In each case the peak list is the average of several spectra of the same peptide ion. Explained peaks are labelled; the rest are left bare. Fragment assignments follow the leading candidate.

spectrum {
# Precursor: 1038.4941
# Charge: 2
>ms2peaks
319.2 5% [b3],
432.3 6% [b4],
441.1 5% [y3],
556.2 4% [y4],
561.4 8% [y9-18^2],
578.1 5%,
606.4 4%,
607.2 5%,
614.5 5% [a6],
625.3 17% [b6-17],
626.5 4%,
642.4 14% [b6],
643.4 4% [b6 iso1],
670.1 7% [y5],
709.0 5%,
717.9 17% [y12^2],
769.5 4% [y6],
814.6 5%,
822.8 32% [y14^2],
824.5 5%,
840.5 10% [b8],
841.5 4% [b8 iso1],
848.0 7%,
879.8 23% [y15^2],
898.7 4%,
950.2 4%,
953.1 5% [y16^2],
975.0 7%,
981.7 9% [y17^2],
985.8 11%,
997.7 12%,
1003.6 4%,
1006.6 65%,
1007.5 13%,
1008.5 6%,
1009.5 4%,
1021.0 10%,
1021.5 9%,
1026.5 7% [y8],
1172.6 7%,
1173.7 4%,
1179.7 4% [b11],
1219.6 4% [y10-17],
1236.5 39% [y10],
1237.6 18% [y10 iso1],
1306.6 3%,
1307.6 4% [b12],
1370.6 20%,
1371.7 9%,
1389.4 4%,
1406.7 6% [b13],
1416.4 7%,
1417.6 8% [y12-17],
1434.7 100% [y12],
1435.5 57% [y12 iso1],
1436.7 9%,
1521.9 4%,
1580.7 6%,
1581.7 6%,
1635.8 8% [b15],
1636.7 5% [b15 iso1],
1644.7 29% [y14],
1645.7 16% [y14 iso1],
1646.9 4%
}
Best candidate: NGM[Oxidation]LPIPTPIEQVNDM[Oxidation]M[Oxidation]K - 99%
Modified residues: oxidation on M3, oxidation on M16 and oxidation on M17
Elemental formula: C87H146N22O30S3
Calculated monoisotopic mass: 2074.9737 Da
Order not shown by the fragments: P5-I6, P7-T8, P9-I10, M16-K18

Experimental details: The sample was sourced from Schizosaccharomyces pombe. Ion dissociation was performed by CID. The fragment scans are low resolution (about ±0.5 m/z).